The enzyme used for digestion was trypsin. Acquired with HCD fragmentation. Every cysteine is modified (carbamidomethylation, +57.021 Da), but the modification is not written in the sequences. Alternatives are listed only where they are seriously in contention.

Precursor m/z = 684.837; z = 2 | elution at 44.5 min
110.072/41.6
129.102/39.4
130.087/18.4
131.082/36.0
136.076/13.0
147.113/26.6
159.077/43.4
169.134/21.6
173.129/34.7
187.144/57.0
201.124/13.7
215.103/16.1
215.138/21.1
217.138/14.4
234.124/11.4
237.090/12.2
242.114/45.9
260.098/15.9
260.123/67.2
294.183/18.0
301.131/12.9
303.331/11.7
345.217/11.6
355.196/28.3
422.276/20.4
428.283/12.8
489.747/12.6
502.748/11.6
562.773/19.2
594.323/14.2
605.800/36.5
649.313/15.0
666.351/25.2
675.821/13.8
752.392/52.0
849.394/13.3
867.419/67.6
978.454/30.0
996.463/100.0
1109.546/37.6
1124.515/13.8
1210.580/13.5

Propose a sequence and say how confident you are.
SATLEDGTGDKFK - high, 99%

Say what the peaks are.
996.463: y9, 867.419: y8, 260.123: b3, 187.144: int TL-CO, 752.392: y7, 242.114: b3-H2O, 159.077: b2, 129.102: y1-H2O, 1109.546: y10, 605.800: y11^2+, 131.082: a2, 978.454: y9-H2O, 355.196: b4-H2O, 147.113: y1, 215.138: int TL, 422.276: y3, 130.087: y1-NH3, 294.183: y2, 594.323: y5

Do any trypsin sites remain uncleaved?
The enzyme failed to cut after K11, giving a count of 1.

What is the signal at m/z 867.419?
The peak at m/z 867.419 is the ion y8, which here means the last 8 residues (DGTGDKFK), charge 1+.

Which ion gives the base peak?
That's y9 at m/z 996.463, in other words the last 9 residues (EDGTGDKFK), charge 1+.